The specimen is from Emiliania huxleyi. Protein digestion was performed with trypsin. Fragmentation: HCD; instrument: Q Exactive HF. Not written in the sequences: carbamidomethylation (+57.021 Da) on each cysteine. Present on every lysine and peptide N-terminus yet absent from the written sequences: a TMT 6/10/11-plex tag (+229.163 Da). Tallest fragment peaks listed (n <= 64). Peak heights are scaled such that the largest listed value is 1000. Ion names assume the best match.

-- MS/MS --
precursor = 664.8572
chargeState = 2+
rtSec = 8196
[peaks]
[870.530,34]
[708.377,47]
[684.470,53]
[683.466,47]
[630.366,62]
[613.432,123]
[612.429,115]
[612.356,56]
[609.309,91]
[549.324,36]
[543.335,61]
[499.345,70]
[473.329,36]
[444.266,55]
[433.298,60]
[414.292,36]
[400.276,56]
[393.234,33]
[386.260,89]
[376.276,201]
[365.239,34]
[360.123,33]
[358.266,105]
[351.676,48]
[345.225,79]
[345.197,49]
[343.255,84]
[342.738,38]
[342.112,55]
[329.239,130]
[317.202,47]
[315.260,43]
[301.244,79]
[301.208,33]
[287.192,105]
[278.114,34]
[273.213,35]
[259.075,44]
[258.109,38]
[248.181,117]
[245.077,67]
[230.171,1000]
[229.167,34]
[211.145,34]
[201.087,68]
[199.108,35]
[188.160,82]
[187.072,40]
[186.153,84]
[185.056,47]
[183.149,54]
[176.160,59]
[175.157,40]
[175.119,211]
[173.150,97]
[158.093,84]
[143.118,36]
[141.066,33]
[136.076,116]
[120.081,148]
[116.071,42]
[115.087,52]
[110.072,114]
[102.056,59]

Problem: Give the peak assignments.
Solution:
ion	m/z
y1 +R	175.119
y3 +GI	345.225
b1 +Y	393.234
b3 +SE	609.309
b4 +V	708.377
y1-NH3	158.093
a1	365.239
imm. E	102.056
imm. F	120.081
imm. Y	136.076
intact tag	230.171

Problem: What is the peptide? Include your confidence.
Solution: YSEVFEGIR (95%)

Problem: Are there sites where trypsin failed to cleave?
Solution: No site was missed.

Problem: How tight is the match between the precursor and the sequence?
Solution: Computed m/z 664.8560, giving +1.8 ppm error.

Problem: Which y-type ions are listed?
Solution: y1 and y3.